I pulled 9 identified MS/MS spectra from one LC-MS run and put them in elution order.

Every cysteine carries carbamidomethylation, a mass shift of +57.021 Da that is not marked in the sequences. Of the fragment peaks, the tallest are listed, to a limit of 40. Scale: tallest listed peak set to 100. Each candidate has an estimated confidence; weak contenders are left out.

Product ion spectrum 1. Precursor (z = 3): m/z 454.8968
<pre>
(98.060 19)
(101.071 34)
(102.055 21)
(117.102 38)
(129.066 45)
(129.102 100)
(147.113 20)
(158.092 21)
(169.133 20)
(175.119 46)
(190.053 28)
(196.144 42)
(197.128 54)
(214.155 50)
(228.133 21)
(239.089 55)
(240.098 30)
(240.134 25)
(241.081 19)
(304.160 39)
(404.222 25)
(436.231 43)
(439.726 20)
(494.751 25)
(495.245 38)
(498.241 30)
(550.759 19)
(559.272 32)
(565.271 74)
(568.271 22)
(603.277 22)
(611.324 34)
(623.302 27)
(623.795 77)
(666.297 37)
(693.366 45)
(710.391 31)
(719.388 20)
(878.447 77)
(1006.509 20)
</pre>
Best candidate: VQEQGQKENFR
Estimated confidence: very strong, 99%
Modified residues: none
Bond coverage: 7 of 10
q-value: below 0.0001
Organism: Mytilus edulis
Precursor neutral mass: 1361.669 Da
Ions assigned:
<pre>
(98.060 19) = ?
(101.071 34) = Imm-Q
(102.055 21) = Imm-E
(117.102 38) = ?
(129.066 45) = ?
(129.102 100) = ?
(147.113 20) = ?
(158.092 21) = y1-NH3
(169.133 20) = ?
(175.119 46) = y1
(190.053 28) = ?
(196.144 42) = ?
(197.128 54) = ?
(214.155 50) = ?
(228.133 21) = b2
(239.089 55) = ?
(240.098 30) = ?
(240.134 25) = ?
(241.081 19) = ?
(304.160 39) = ?
(404.222 25) = ?
(436.231 43) = y3
(439.726 20) = y7++
(494.751 25) = y8-H2O++
(495.245 38) = y8-NH3++
(498.241 30) = ?
(550.759 19) = ?
(559.272 32) = y9-H2O++
(565.271 74) = y4
(568.271 22) = y9++
(603.277 22) = ?
(611.324 34) = ?
(623.302 27) = y10-H2O++
(623.795 77) = y10-NH3++
(666.297 37) = ?
(693.366 45) = y5
(710.391 31) = ?
(719.388 20) = ?
(878.447 77) = y7
(1006.509 20) = y8
</pre>

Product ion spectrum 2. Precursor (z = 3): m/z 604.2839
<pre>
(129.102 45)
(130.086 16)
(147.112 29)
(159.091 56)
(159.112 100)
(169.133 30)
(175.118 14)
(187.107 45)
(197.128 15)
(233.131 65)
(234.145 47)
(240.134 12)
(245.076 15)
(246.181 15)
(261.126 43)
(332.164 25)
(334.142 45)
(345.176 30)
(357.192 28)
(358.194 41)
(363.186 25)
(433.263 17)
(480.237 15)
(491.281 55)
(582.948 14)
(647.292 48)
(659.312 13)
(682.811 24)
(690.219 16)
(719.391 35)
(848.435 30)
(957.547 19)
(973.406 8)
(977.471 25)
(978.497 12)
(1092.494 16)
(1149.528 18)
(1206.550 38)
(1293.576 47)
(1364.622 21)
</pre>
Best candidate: SVM[Oxidation]LASGGDEEDIKESK
Estimated confidence: very strong, 99%
Modified residues: oxidation on M3
Bond coverage: 14 of 16
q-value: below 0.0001
Organism: Mytilus edulis
Precursor neutral mass: 1809.830 Da
Ions assigned:
<pre>
(129.102 45) = y1-H2O
(130.086 16) = y1-NH3
(147.112 29) = y1
(159.091 56) = ?
(159.112 100) = a2
(169.133 30) = ?
(175.118 14) = ?
(187.107 45) = b2
(197.128 15) = ?
(233.131 65) = int M[Oxidation]L-CO
(234.145 47) = y2
(240.134 12) = ?
(245.076 15) = int DE
(246.181 15) = ?
(261.126 43) = int M[Oxidation]L
(332.164 25) = int M[Oxidation]LA
(334.142 45) = b3
(345.176 30) = y3-H2O
(357.192 28) = ?
(358.194 41) = ?
(363.186 25) = y3
(433.263 17) = ?
(480.237 15) = y8-H2O++
(491.281 55) = y4
(582.948 14) = p-CH4SO+++
(647.292 48) = y12++
(659.312 13) = ?
(682.811 24) = y13++
(690.219 16) = ?
(719.391 35) = y6
(848.435 30) = y7
(957.547 19) = ?
(973.406 8) = ?
(977.471 25) = y8
(978.497 12) = ?
(1092.494 16) = y9
(1149.528 18) = y10
(1206.550 38) = y11
(1293.576 47) = y12
(1364.622 21) = y13
</pre>

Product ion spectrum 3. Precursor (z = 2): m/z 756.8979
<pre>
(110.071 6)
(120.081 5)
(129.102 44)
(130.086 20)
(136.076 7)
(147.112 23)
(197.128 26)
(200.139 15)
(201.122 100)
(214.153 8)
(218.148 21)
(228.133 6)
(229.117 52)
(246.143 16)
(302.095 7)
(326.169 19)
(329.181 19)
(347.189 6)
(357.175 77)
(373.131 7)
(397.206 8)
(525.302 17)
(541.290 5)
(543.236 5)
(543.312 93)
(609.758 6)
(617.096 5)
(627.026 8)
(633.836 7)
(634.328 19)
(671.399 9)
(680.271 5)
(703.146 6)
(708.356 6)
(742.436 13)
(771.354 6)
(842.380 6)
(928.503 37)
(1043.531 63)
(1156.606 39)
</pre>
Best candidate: DIQIDGEAKPVEAK
Estimated confidence: very strong, 99%
Modified residues: none
Bond coverage: 10 of 13
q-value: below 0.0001
Organism: Mytilus edulis
Precursor neutral mass: 1511.781 Da
Ions assigned:
<pre>
(110.071 6) = ?
(120.081 5) = ?
(129.102 44) = y1-H2O
(130.086 20) = y1-NH3
(136.076 7) = ?
(147.112 23) = y1
(197.128 26) = int PV
(200.139 15) = y2-H2O
(201.122 100) = a2
(214.153 8) = ?
(218.148 21) = y2
(228.133 6) = ?
(229.117 52) = b2
(246.143 16) = ?
(302.095 7) = int DGE
(326.169 19) = int PVE
(329.181 19) = a3
(347.189 6) = y3
(357.175 77) = b3
(373.131 7) = int DGEA
(397.206 8) = int PVEA
(525.302 17) = y5-H2O
(541.290 5) = ?
(543.236 5) = ?
(543.312 93) = y5
(609.758 6) = ?
(617.096 5) = ?
(627.026 8) = ?
(633.836 7) = y12-H2O++
(634.328 19) = y12-NH3++
(671.399 9) = y6
(680.271 5) = ?
(703.146 6) = ?
(708.356 6) = ?
(742.436 13) = y7
(771.354 6) = b7
(842.380 6) = b8
(928.503 37) = y9
(1043.531 63) = y10
(1156.606 39) = y11
</pre>

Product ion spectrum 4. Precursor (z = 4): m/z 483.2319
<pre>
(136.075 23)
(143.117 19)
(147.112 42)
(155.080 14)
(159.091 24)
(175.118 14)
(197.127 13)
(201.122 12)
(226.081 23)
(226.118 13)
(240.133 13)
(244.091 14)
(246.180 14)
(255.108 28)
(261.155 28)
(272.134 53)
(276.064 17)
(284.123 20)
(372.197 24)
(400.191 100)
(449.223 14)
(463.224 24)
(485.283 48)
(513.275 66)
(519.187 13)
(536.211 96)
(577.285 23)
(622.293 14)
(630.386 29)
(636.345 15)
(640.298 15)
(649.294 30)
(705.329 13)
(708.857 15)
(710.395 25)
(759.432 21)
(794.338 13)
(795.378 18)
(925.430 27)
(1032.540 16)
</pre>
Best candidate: SKHDATIDGLNELCDNK
Estimated confidence: strong, 90%
Modified residues: only the fixed ones
Bond coverage: 6 of 16
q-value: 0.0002
Precursor neutral mass: 1928.898 Da
Ions assigned:
<pre>
(136.075 23) = ?
(143.117 19) = ?
(147.112 42) = y1
(155.080 14) = ?
(159.091 24) = ?
(175.118 14) = ?
(197.127 13) = ?
(201.122 12) = ?
(226.081 23) = ?
(226.118 13) = ?
(240.133 13) = ?
(244.091 14) = ?
(246.180 14) = ?
(255.108 28) = ?
(261.155 28) = y2
(272.134 53) = ?
(276.064 17) = ?
(284.123 20) = ?
(372.197 24) = ?
(400.191 100) = ?
(449.223 14) = ?
(463.224 24) = b9++
(485.283 48) = ?
(513.275 66) = ?
(519.187 13) = y4-NH3
(536.211 96) = y4
(577.285 23) = ?
(622.293 14) = b6-H2O
(630.386 29) = ?
(636.345 15) = ?
(640.298 15) = b6
(649.294 30) = y5
(705.329 13) = ?
(708.857 15) = ?
(710.395 25) = ?
(759.432 21) = ?
(794.338 13) = ?
(795.378 18) = ?
(925.430 27) = b9
(1032.540 16) = ?
</pre>

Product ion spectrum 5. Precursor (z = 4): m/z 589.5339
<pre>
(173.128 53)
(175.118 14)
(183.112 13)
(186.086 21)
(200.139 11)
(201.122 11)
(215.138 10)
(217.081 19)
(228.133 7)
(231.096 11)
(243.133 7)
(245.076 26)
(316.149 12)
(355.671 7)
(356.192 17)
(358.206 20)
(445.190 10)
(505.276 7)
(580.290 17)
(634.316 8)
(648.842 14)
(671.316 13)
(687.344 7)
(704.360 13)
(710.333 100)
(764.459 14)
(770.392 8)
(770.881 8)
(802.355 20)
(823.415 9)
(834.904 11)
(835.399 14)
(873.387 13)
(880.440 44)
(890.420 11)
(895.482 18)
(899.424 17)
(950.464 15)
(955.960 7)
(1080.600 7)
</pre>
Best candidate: SLDEIEEDQSEGKYEQSLKK
Estimated confidence: strong, 90%
Modified residues: none
Bond coverage: 8 of 19
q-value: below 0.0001
Precursor neutral mass: 2354.106 Da
Ions assigned:
<pre>
(173.128 53) = a2
(175.118 14) = ?
(183.112 13) = b2-H2O
(186.086 21) = ?
(200.139 11) = ?
(201.122 11) = b2
(215.138 10) = ?
(217.081 19) = ?
(228.133 7) = ?
(231.096 11) = ?
(243.133 7) = ?
(245.076 26) = ?
(316.149 12) = b3
(355.671 7) = ?
(356.192 17) = ?
(358.206 20) = y6-NH3++
(445.190 10) = b4
(505.276 7) = ?
(580.290 17) = ?
(634.316 8) = ?
(648.842 14) = y11++
(671.316 13) = ?
(687.344 7) = ?
(704.360 13) = y12-NH3++
(710.333 100) = ?
(764.459 14) = ?
(770.392 8) = ?
(770.881 8) = ?
(802.355 20) = ?
(823.415 9) = ?
(834.904 11) = y14++
(835.399 14) = y14++ isotope
(873.387 13) = ?
(880.440 44) = ?
(890.420 11) = y15-H2O++
(895.482 18) = y7
(899.424 17) = y15++
(950.464 15) = ?
(955.960 7) = y16++
(1080.600 7) = y9
</pre>

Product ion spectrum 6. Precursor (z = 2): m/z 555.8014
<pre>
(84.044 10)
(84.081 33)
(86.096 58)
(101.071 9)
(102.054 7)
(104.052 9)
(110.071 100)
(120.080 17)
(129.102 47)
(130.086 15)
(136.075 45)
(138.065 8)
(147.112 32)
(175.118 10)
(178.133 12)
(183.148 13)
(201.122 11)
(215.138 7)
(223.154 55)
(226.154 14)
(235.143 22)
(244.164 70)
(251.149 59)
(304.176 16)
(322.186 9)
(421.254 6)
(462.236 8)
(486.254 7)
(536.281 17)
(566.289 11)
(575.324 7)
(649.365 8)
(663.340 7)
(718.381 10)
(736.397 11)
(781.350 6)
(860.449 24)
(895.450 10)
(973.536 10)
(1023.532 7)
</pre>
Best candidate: HLAVDISMPK
Estimated confidence: very strong, 99%
Modified residues: none
Bond coverage: 9 of 9
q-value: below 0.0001
Organism: Mytilus edulis
Precursor neutral mass: 1109.588 Da
Ions assigned:
<pre>
(84.044 10) = ?
(84.081 33) = Imm-K-NH3
(86.096 58) = Imm-L/I
(101.071 9) = ?
(102.054 7) = ?
(104.052 9) = Imm-M
(110.071 100) = Imm-H
(120.080 17) = ?
(129.102 47) = y1-H2O
(130.086 15) = y1-NH3
(136.075 45) = ?
(138.065 8) = ?
(147.112 32) = y1
(175.118 10) = ?
(178.133 12) = ?
(183.148 13) = ?
(201.122 11) = int IS
(215.138 7) = ?
(223.154 55) = a2
(226.154 14) = y2-H2O
(235.143 22) = ?
(244.164 70) = y2
(251.149 59) = b2
(304.176 16) = b3-H2O
(322.186 9) = b3
(421.254 6) = b4
(462.236 8) = y4
(486.254 7) = ?
(536.281 17) = b5
(566.289 11) = ?
(575.324 7) = y5
(649.365 8) = b6
(663.340 7) = ?
(718.381 10) = b7-H2O
(736.397 11) = b7
(781.350 6) = ?
(860.449 24) = y8
(895.450 10) = ?
(973.536 10) = y9
(1023.532 7) = ?
</pre>

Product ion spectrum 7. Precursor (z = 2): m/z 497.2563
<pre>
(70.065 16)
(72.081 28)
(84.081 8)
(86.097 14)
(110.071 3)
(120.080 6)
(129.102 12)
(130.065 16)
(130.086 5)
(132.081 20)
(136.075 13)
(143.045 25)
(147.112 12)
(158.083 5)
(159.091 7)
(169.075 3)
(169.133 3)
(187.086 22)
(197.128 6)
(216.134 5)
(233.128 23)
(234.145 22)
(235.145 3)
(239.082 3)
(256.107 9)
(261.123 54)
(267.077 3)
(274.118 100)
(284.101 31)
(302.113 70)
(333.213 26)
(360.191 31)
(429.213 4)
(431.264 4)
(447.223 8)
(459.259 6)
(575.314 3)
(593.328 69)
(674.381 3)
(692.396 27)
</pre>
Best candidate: DWVPYVSK
Estimated confidence: very strong, 99%
Modified residues: none
Bond coverage: 5 of 7
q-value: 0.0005
Organism: Mytilus edulis
Precursor neutral mass: 992.498 Da
Ions assigned:
<pre>
(70.065 16) = Imm-P
(72.081 28) = Imm-V
(84.081 8) = Imm-K-NH3
(86.097 14) = ?
(110.071 3) = ?
(120.080 6) = ?
(129.102 12) = y1-H2O
(130.065 16) = ?
(130.086 5) = y1-NH3
(132.081 20) = ?
(136.075 13) = Imm-Y
(143.045 25) = ?
(147.112 12) = y1
(158.083 5) = ?
(159.091 7) = Imm-W
(169.075 3) = ?
(169.133 3) = int VP-CO
(187.086 22) = ?
(197.128 6) = int VP
(216.134 5) = y2-H2O
(233.128 23) = int PY-CO
(234.145 22) = y2
(235.145 3) = ?
(239.082 3) = ?
(256.107 9) = ?
(261.123 54) = int PY
(267.077 3) = ?
(274.118 100) = a2
(284.101 31) = b2-H2O
(302.113 70) = b2
(333.213 26) = y3
(360.191 31) = int VPY
(429.213 4) = ?
(431.264 4) = ?
(447.223 8) = int PYVS
(459.259 6) = int VPYV
(575.314 3) = y5-H2O
(593.328 69) = y5
(674.381 3) = y6-H2O
(692.396 27) = y6
</pre>

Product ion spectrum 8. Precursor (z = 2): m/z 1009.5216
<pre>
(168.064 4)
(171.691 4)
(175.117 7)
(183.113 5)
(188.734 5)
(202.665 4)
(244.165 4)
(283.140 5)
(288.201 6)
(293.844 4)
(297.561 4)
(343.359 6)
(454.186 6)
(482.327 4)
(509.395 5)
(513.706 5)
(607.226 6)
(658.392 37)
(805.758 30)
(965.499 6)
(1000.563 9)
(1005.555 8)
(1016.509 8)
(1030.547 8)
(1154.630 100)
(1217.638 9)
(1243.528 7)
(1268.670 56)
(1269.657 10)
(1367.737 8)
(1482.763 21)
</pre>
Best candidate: ISYTADVNPGGWVPSSVLR
Estimated confidence: strong, 90%
Modified residues: none
Bond coverage: 8 of 18
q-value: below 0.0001
Precursor neutral mass: 2017.029 Da
Ions assigned:
<pre>
(168.064 4) = ?
(171.691 4) = ?
(175.117 7) = y1
(183.113 5) = b2-H2O
(188.734 5) = ?
(202.665 4) = ?
(244.165 4) = ?
(283.140 5) = ?
(288.201 6) = y2
(293.844 4) = ?
(297.561 4) = ?
(343.359 6) = ?
(454.186 6) = ?
(482.327 4) = ?
(509.395 5) = ?
(513.706 5) = ?
(607.226 6) = ?
(658.392 37) = y6
(805.758 30) = ?
(965.499 6) = ?
(1000.563 9) = y9
(1005.555 8) = ?
(1016.509 8) = ?
(1030.547 8) = ?
(1154.630 100) = y11
(1217.638 9) = ?
(1243.528 7) = ?
(1268.670 56) = y12
(1269.657 10) = ?
(1367.737 8) = y13
(1482.763 21) = y14
</pre>

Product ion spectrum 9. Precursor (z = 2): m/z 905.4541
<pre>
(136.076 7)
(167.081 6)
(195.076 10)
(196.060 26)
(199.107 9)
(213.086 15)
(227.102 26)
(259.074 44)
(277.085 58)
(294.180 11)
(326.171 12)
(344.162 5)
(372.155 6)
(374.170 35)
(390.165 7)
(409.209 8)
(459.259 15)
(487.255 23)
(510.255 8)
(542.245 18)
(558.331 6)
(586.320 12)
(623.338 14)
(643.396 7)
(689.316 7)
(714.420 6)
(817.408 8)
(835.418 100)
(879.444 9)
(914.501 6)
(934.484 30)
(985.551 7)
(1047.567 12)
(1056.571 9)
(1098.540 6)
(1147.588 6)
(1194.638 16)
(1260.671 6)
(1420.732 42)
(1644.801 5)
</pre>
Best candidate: EM[Oxidation]IPEFIVPDLTDFK
Estimated confidence: very strong, 99%
Modified residues: oxidation on M2
Bond coverage: 10 of 14
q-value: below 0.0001
Organism: Mytilus edulis
Precursor neutral mass: 1808.894 Da
Ions assigned:
<pre>
(136.076 7) = ?
(167.081 6) = ?
(195.076 10) = ?
(196.060 26) = ?
(199.107 9) = int PE-CO
(213.086 15) = b2-CH4SO
(227.102 26) = int PE
(259.074 44) = b2-H2O
(277.085 58) = b2
(294.180 11) = y2
(326.171 12) = b3-CH4SO
(344.162 5) = ?
(372.155 6) = b3-H2O
(374.170 35) = int PEF
(390.165 7) = b3
(409.209 8) = y3
(459.259 15) = ?
(487.255 23) = int IPEF
(510.255 8) = y4
(542.245 18) = int PDLTD
(558.331 6) = ?
(586.320 12) = int PEFIV
(623.338 14) = y5
(643.396 7) = ?
(689.316 7) = int PDLTDF
(714.420 6) = ?
(817.408 8) = y7-H2O
(835.418 100) = y7
(879.444 9) = ?
(914.501 6) = ?
(934.484 30) = y8
(985.551 7) = ?
(1047.567 12) = y9
(1056.571 9) = ?
(1098.540 6) = ?
(1147.588 6) = ?
(1194.638 16) = y10
(1260.671 6) = ?
(1420.732 42) = y12
(1644.801 5) = ?
</pre>

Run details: Species sampled: Mytilus edulis. Sample conditions: material: digestive gland mitochondria; extract: phosphoprotein enrichment; treatment: normoxic control. Enzymatic digestion was performed using trypsin. Instrument = Q Exactive.